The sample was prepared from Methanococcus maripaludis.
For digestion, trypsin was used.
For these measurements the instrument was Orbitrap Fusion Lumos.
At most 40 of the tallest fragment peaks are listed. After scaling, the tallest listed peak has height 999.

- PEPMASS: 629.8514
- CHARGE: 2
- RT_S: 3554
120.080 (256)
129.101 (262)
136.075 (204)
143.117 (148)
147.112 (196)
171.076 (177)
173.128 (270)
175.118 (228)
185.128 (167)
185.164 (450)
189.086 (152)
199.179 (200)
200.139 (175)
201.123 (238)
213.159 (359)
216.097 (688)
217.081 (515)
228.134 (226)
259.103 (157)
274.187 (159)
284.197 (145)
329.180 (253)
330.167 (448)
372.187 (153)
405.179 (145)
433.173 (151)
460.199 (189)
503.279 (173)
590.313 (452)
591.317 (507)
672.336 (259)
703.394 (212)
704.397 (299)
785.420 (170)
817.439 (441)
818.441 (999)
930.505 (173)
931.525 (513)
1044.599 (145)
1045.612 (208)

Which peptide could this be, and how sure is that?
TNLLNISGDLAK, near certain

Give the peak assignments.
147.11: y1 | 503.28: y5 | 590.31: y6 | 703.39: y7 | 817.44: y8 | 216.10: b2 | 329.18: b3 | 129.10: y1-H2O | 200.14: y2-H2O | 201.12: y2-NH3 | 372.19: int NISG